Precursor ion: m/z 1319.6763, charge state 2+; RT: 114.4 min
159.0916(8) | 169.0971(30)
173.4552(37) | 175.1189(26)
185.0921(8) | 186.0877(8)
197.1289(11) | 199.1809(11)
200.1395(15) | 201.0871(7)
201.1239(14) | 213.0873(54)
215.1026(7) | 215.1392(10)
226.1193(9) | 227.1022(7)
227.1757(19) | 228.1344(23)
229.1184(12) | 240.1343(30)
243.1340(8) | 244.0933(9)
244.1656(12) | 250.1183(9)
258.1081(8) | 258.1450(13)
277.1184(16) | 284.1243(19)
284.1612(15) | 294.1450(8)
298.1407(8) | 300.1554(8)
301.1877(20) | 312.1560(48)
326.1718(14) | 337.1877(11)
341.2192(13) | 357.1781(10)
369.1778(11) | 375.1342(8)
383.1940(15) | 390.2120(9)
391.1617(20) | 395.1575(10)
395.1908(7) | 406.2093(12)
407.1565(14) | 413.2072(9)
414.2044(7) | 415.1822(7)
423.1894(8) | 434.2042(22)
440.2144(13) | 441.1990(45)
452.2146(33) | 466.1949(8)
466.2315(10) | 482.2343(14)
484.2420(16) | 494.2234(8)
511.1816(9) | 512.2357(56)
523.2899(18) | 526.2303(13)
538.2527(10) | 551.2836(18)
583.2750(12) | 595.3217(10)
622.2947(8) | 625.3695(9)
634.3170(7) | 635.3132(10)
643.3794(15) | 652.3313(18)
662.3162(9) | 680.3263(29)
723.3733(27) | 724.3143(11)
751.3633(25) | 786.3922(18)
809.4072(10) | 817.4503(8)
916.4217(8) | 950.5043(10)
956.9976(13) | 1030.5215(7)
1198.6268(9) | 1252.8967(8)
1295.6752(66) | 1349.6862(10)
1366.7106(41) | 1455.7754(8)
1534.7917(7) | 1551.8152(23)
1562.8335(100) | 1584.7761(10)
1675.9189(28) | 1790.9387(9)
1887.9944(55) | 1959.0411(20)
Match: PAAPDVEAPDLPVAPTFNIQLGSYR (confident, 99%)
PTMs: none | Molecular formula: C120H184N30O37 | Monoisotopic mass: 2637.3439 Da | Precursor error: -2.2 ppm | Explained intensity: 54% | Backbone bonds with an ion: 18 of 24 | Protein: Autotransporter beta-domain protein (HMPREF0397_1283, D5RDJ8) | Residues: 243-267 | Organism: Fusobacterium nucleatum | Measured neutral mass: 2637.338 Da | Specificity: one end was not made by the enzyme | Residues whose order the peaks leave open: P1-A2, P12-V13, T16-F17, N18-I19, G22-Y24
Peak annotations: 169.0971: b2; 175.1189: y1; 240.1343: b3; 258.1450: int LGS; 284.1243: int APD; 298.1407: int EAP; 300.1554: int VEA; 312.1560: int PDV; 326.1718: int PDL; 337.1877: b4; 383.1940: int APDV; 415.1822: int DVEA; 434.2042: b5-H2O; 441.1990: int PDVE; 452.2146: b5; 482.2343: y4; 512.2357: int PDVEA; 523.2899: a6; 551.2836: b6; 595.3217: y5; 652.3313: a7; 662.3162: b7-H2O; 680.3263: b7; 723.3733: y6; 751.3633: b8; 950.5043: y8; 1198.6268: y10; 1295.6752: y11; 1349.6862: y12-NH3; 1366.7106: y12; 1562.8335: y14; 1675.9189: y15; 1790.9387: y16; 1887.9944: y17; 1959.0411: y18

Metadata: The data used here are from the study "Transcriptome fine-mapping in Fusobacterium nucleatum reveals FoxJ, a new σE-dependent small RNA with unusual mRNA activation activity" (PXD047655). Source species: Fusobacterium nucleatum subsp. nucleatum ATCC 23726. Experimental condition: strain: ATCC 23726; material: cells; genome: NZ_CP028109.1. Digestion: trypsin. Tandem mass spectra were obtained on Orbitrap Fusion by means of HCD fragmentation.